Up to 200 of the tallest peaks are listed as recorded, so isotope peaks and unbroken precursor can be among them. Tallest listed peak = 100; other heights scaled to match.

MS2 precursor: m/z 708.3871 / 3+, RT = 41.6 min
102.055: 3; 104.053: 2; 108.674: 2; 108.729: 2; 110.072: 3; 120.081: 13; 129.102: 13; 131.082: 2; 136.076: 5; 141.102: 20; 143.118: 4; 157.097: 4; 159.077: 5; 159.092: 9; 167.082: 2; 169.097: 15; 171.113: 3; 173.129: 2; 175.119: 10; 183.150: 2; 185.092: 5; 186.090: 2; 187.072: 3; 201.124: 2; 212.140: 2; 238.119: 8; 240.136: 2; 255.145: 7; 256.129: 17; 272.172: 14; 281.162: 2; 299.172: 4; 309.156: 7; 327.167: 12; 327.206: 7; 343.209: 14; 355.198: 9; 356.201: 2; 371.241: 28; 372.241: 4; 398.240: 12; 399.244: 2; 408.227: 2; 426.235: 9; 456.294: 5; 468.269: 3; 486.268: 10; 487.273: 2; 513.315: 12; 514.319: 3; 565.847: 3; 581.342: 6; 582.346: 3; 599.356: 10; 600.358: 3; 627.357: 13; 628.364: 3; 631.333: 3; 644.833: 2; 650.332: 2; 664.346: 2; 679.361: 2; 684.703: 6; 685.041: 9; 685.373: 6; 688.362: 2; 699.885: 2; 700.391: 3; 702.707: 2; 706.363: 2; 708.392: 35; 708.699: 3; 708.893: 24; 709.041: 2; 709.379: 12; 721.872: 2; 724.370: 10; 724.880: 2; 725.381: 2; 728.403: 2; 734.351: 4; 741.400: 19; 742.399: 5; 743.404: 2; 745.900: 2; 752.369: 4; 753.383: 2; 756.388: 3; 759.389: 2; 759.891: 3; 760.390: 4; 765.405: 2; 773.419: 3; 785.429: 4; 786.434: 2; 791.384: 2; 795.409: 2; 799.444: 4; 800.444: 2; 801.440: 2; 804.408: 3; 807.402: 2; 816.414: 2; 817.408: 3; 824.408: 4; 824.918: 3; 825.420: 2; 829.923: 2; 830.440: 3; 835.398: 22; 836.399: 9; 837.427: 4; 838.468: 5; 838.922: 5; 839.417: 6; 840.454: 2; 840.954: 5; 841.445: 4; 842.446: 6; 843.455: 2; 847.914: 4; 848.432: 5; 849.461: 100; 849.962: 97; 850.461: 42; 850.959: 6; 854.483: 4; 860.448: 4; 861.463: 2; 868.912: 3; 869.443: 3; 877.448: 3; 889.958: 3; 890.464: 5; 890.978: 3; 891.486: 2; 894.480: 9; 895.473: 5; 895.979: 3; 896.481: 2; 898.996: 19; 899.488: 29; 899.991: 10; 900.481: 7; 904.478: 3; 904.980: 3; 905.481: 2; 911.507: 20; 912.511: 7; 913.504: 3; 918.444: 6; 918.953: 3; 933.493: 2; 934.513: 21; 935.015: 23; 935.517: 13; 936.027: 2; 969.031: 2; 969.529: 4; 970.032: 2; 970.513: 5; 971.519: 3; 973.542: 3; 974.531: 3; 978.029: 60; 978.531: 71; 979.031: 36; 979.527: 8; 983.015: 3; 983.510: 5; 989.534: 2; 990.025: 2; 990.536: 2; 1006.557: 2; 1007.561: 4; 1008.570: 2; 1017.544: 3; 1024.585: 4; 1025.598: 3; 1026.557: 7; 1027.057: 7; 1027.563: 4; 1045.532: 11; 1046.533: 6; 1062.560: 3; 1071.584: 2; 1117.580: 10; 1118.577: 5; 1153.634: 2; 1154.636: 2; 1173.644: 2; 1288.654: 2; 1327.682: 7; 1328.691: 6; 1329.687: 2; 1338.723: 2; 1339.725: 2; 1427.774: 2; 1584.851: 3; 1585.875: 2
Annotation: 120.081 is imm(F), 131.082 is internal SA-CO, 141.102 is a2, 143.118 is internal AV-CO, 157.097 is internal PS-CO, 159.077 is internal SA, 159.092 is imm(W), 167.082 is internal PS-H2O, 169.097 is b2, 171.113 is internal AV, 175.119 is y1, 185.092 is internal PS, 238.119 is b3-H2O, 255.145 is y2-NH3, 256.129 is b3, 272.172 is y2, 299.172 is a4, 309.156 is b4-H2O, 327.167 is b4, 355.198 is internal PSAV, 356.201 is internal PSAV+i, 371.241 is y3, 372.241 is y3+i, 398.240 is a5, 399.244 is a5+i, 408.227 is b5-H2O, 426.235 is b5, 486.268 is y4, 487.273 is y4+i, 581.342 is y5-H2O, 582.346 is y5-H2O+i, 599.356 is y5, 600.358 is y5+i, 684.703 is y19³⁺, 685.041 is y19³⁺+i, 685.373 is y19³⁺+2i, 702.707 is precursor-NH3³⁺, 785.429 is y6, 786.434 is y6+i, 840.454 is y15-H2O²⁺, 840.954 is y15-NH3²⁺, 842.446 is y7, 843.455 is y7+i, 849.461 is y15²⁺, 849.962 is y15²⁺+i, 850.461 is y15²⁺+2i, 850.959 is y15²⁺+3i, 898.996 is y16²⁺, 934.513 is y17²⁺, 935.015 is y17²⁺+i, 935.517 is y17²⁺+2i, 969.031 is y18-H2O²⁺, 969.529 is y18-H2O²⁺+i, 970.032 is y18-H2O²⁺+2i, 970.513 is y9, 971.519 is y9+i, 978.029 is y18²⁺, 978.531 is y18²⁺+i, 979.031 is y18²⁺+2i, 979.527 is y18²⁺+3i, 989.534 is b10-NH3, 990.536 is b10-NH3+i, 1017.544 is y19-H2O²⁺, 1026.557 is y19²⁺, 1027.057 is y19²⁺+i, 1027.563 is y19²⁺+2i, 1117.580 is y10, 1118.577 is y10+i, 1153.634 is b11, 1154.636 is b11+i, 1338.723 is b14, 1339.725 is b14+i
Peptide: APSAVPLRVDFAGGWLDVPR
Estimated confidence: 0.99
Calculated mass: 2122.1324 Da; Mass error: +3.3 ppm; Bonds covered: 14 of 19; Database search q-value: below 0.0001; Protein match: Cytidyltransferase-related domain protein (Amuc_1591, B2ULM4); Organism: Akkermansia muciniphila; Neutral mass: 2122.139 Da; Order not shown by the fragments: P6-D10, A12-G13
Likely also present: ADYDRITPLKDATFSILGLNNGIAPR [z=4] - 187.072 is b2, 343.209 is y3, 456.294 is y4, 513.315 is y5, 627.357 is y6, 734.351 is b6, 741.400 is y7, 835.398 is b7, 854.483 is y8, 911.507 is y9, 1024.585 is y10, 1045.532 is b9, 1288.654 is b11

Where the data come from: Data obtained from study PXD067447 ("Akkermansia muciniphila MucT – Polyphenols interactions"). Source species: Akkermansia muciniphila ATCC BAA-835. Sample conditions: strain: MucT (ATCC BAA-835); material: cells; medium: basal medium; treatment: vehicle control; time: 12 h. Enzymatic digestion was performed using trypsin. The peptide ions were fragmented by HCD; the mass spectrometer was Orbitrap Exploris 480.